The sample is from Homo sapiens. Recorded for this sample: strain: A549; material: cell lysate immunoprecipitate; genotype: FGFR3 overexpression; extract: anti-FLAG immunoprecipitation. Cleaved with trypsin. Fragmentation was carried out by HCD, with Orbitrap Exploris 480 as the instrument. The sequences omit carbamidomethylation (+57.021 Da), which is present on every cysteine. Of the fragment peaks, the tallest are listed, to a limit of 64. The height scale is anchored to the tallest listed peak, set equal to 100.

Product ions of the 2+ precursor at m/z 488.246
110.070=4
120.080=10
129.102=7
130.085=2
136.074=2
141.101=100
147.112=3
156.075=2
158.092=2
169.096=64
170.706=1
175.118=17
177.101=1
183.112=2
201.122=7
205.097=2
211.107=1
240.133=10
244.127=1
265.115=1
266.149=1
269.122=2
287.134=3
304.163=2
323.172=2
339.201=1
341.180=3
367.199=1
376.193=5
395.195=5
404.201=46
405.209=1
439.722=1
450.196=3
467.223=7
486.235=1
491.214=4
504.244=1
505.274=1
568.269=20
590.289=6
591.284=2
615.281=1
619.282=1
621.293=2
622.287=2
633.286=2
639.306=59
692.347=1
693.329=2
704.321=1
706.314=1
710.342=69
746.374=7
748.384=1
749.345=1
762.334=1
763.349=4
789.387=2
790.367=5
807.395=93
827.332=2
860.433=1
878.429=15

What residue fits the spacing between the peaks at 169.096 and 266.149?
Gap of 97.053 observed, consistent with residue mass 97.053 for proline (P).

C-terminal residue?
It is arginine (R).

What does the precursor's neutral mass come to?
Using (m/z − 1.00728) × 2, the mass is 974.477 Da.

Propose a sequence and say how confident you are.
PAPAATYER, probability 99%

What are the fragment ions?
136.074 is imm Y | 141.101 is a2 | 158.092 is y1-NH3 | 169.096 is b2 | 175.118 is y1 | 240.133 is internal-APA | 244.127 is internal-AAT | 265.115 is internal-TY | 266.149 is b3 | 287.134 is y2-NH3 | 304.163 is y2 | 341.180 is internal-PAAT | 395.195 is y7-H2O^2+ | 404.201 is y7^2+ | 439.722 is y8^2+ | 450.196 is y3-NH3 | 467.223 is y3 | 504.244 is internal-PAATY | 568.269 is y4 | 621.293 is y5-H2O | 633.286 is internal-PAATYE | 639.306 is y5 | 710.342 is y6 | 789.387 is y7-H2O | 790.367 is y7-NH3 | 807.395 is y7 | 878.429 is y8

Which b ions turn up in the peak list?
b2 and b3.